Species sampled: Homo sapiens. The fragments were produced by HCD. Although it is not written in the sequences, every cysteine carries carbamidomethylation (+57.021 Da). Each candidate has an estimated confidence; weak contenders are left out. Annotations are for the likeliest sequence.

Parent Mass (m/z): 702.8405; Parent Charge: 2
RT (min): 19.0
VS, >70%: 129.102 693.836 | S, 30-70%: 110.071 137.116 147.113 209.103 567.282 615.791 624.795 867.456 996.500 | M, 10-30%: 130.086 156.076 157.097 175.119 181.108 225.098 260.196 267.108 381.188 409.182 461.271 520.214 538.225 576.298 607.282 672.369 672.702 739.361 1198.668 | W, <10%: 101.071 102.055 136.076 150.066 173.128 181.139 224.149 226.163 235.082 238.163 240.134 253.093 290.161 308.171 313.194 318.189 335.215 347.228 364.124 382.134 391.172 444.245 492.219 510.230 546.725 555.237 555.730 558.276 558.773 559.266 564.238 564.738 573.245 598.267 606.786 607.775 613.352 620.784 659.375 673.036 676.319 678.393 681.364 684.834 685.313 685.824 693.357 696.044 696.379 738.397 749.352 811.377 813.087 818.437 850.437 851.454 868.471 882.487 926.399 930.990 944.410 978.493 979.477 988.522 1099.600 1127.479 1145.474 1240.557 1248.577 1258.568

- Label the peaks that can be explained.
  y1 at 147.113, y2 at 260.196, y3 at 347.228, y4 at 461.271, y5 at 576.298, y6 at 739.361, y7 at 867.456, y8 at 996.500, y9^2+ at 567.282, y10 at 1248.577, y10^2+ at 624.795, b2 at 157.097, b4 at 409.182, b5 at 538.225, b8 at 944.410, b10 at 1145.474, b10^2+ at 573.245, b11 at 1258.568, y1-NH3 at 130.086, y4-NH3 at 444.245, y5-NH3 at 559.266, y7-NH3 at 850.437, y8-H2O at 978.493, y8-NH3 at 979.477, y9-H2O^2+ at 558.276, y9-NH3^2+ at 558.773, y10-H2O^2+ at 615.791, b4-H2O at 391.172, b5-H2O at 520.214, b7-H2O at 811.377, b8-H2O at 926.399, b10-H2O at 1127.479, b10-H2O^2+ at 564.238, b10-NH3^2+ at 564.738, b11-H2O at 1240.557, b11-H2O^2+ at 620.784, a2 at 129.102, a4 at 381.188, a5 at 510.230, p-H2O^2+ at 693.836, internal N[+0.9840]H-CO at 225.098, internal N[+0.9840]H at 253.093, internal HE at 267.108, internal N[+0.9840]HE-H2O at 364.124, internal N[+0.9840]HE at 382.134, imm E at 102.055, imm H at 110.071, imm Y at 136.076

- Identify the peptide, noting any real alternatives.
  GVN[+0.9840]HEKYDNSLK (near certain, 99%)

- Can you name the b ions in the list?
  b2, b4, b5, b8, b10 and b11.

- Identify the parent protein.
  Glyceraldehyde-3-phosphate dehydrogenase (GAPDH, P04406), residues 134 to 145.

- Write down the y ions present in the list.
  y1, y2, y3, y4, y5, y6, y7, y8, y9 and y10.